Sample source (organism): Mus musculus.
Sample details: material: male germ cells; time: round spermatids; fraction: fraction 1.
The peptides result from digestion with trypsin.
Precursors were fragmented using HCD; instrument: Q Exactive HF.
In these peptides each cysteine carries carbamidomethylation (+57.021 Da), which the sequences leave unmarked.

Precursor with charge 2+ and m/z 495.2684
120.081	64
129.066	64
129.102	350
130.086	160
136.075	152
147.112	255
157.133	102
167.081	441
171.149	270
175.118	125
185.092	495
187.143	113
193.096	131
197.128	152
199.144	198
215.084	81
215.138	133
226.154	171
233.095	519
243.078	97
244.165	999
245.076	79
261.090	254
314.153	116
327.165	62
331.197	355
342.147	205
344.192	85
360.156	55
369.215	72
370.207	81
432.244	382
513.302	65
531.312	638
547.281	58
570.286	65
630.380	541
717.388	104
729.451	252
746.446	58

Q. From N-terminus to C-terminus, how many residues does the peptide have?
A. 9 residues.

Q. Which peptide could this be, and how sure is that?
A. EMVVVTSPK
Confidence in the match: 99%
Alternative assignments: none

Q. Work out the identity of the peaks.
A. 147.112 = y1 | 244.165 = y2 | 331.197 = y3 | 432.244 = y4 | 531.312 = y5 | 630.380 = y6 | 729.451 = y7 | 261.090 = b2 | 360.156 = b3 | 129.102 = y1-18 | 130.086 = y1-17 | 226.154 = y2-18 | 513.302 = y5-18 | 243.078 = b2-18 | 342.147 = b3-18 | 233.095 = a2 | 167.081 = int SP-18 | 171.149 = int VV-28 | 185.092 = int SP | 199.144 = int VV

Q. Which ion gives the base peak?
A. What appears at m/z 244.165 is y2, namely the last 2 residues (PK), charge 1+.

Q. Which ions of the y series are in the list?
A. y1, y2, y3, y4, y5, y6 and y7.

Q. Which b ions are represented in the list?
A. b2 and b3.

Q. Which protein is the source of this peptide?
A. RING finger protein 17 (Rnf17, Q99MV7), residues 375 to 383.